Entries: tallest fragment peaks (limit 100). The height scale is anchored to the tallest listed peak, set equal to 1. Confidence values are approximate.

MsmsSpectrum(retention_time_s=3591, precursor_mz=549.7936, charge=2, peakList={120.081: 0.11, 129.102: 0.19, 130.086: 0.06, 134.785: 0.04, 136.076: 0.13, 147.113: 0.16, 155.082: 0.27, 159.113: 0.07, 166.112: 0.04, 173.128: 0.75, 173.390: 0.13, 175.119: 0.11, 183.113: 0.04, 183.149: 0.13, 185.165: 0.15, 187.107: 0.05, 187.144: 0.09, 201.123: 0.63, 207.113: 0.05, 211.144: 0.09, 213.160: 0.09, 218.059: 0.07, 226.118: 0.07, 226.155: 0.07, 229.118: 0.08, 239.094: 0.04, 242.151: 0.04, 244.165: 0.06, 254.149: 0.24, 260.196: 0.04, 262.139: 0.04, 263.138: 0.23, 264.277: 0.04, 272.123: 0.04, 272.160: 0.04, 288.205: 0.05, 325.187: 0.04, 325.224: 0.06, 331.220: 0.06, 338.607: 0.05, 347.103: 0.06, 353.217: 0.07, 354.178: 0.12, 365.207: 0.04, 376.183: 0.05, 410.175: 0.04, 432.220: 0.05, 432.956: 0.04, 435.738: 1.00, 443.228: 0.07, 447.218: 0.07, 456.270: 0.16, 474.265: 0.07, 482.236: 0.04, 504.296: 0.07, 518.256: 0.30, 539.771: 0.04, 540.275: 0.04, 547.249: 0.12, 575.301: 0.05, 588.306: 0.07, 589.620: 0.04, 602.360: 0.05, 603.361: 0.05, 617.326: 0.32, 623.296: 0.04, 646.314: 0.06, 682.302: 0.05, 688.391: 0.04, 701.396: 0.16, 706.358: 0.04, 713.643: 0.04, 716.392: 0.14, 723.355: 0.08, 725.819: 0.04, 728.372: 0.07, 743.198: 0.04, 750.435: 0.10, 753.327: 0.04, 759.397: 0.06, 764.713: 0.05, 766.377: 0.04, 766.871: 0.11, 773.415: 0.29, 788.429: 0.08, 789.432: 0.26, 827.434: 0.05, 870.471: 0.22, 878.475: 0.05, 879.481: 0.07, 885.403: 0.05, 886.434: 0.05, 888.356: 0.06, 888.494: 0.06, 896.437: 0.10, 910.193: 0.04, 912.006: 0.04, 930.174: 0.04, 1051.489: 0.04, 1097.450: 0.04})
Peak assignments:
* 129.102 = y1-18
* 130.086 = y1-17
* 147.113 = y1
* 201.123 = a2
* 229.118 = b2
* 242.151 = int VAA
* 254.149 = int PGV
* 262.139 = y2
* 353.217 = int PGVV
* 376.183 = y3
* 435.738 = y9^2+
* 447.218 = y4
* 518.256 = y5
* 617.326 = y6
* 716.392 = y7
* 773.415 = y8
* 870.471 = y9
Assignment: DLPGVVAANDK
ID confidence: 99%
Other contenders: n/a
Modifications: none
Molecular formula: C47H79N13O17
Monoisotopic mass: 1097.5717 Da
Error: +0.9 ppm
Explained intensity: 37%
Bonds covered: 9 of 10
Observed mass: 1097.573 Da
Order taken from the database: D1-L2

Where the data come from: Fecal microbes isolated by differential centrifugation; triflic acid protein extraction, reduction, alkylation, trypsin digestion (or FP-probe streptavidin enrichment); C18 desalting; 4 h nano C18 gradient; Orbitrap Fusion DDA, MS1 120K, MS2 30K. Proteolytic enzyme: trypsin. The fragmentation method was HCD, and the measurements were made on Orbitrap Fusion.